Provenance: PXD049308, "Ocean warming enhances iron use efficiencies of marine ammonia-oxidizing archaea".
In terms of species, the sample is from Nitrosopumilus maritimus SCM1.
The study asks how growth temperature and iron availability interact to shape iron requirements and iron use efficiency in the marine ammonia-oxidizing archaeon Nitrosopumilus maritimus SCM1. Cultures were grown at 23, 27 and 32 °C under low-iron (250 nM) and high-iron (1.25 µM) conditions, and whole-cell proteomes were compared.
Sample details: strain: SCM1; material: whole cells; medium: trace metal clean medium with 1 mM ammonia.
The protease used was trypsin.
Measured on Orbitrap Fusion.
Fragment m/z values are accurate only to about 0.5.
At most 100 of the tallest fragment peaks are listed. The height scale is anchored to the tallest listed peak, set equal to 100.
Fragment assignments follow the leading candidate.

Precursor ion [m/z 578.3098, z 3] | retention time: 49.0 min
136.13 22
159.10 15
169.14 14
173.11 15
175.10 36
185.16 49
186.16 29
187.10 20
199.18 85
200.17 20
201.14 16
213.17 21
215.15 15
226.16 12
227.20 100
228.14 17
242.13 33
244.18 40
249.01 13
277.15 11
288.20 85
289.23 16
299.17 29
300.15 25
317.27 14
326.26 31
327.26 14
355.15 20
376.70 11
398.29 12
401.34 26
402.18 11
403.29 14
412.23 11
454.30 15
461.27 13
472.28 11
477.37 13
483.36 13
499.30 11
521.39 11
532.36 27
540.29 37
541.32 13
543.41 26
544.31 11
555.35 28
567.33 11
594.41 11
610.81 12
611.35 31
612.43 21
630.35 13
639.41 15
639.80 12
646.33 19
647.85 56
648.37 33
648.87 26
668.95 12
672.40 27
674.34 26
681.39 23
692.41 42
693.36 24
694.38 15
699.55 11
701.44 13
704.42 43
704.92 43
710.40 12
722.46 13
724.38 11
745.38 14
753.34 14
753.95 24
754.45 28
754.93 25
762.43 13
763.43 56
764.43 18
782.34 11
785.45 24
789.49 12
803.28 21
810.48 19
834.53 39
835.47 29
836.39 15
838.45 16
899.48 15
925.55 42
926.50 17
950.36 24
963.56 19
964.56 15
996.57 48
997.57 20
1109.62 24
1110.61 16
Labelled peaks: 175.10 (y1 +R), 288.20 (y2 +L), 401.34 (y3 +I), 532.36 (y4 +M), 692.41 (y5 +C(cam)), 763.43 (y6 +A), 834.53 (y7 +A), 963.56 (y8 +E), 810.48 (y15++), 242.13 (b2 +LQ), 355.15 (b3 +I), 454.30 (b4 +V), 899.48 (b9), 521.39 (b11++ +AA), 674.34 (y5-H2O), 745.38 (y6-H2O), 594.41 (b6-H2O), 693.36 (y5 13C), 764.43 (y6 13C)
Top candidate: LQIVSASAEAAC(cam)MILR (0.99)
PTMs: carbamidomethylation on C12 | Precursor error: +3.7 ppm | Matched intensity: 23% | Cleavages seen: 12 of 15 | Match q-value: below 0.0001 | Protein match: Thermosome (Nmar_1792, A9A3Y8) | Residues: 506-521 | Precursor neutral mass: 1731.908 Da | Stretches of unproven order: S5-A8